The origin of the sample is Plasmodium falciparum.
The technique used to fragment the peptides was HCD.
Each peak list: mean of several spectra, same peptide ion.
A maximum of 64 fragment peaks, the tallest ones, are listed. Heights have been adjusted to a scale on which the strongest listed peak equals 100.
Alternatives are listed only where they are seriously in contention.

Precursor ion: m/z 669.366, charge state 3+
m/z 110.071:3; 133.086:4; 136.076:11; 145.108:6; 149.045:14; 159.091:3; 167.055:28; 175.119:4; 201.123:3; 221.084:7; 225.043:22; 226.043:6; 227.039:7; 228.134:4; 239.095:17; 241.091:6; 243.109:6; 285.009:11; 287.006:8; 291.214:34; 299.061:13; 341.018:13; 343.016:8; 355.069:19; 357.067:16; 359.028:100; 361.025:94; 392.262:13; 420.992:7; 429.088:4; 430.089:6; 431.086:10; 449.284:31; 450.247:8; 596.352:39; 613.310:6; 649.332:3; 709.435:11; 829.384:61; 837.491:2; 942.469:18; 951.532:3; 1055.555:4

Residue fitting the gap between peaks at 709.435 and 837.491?
A gap of 128.056 fits glutamine (Q), residue mass 128.059.

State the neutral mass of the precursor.
The m/z less the proton mass (1.00728), all multiplied by 3, is 2005.076 Da.

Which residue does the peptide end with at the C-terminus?
K, lysine.

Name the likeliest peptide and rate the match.
(itraq4)-GFTYTDILNQLFGTK(itraq4)
Reliability: 0.99
Next best: none in contention

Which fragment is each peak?
immonium Y (136.076); intact tag (145.108); y1+ (291.214); y2+ (392.262); y3+ (449.284); b3+ (450.247); y4+ (596.352); b4+ (613.310); y5+ (709.435); b6+ (829.384); y6+ (837.491); b7+ (942.469); y7+ (951.532); b8+ (1055.555)

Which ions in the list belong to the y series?
y1, y2, y3, y4, y5, y6 and y7.

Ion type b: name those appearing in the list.
b3, b4, b6, b7 and b8.

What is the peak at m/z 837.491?
The annotation at m/z 837.491 is y6+, which stands for the last 6 residues (QLFGTK), charge 1+.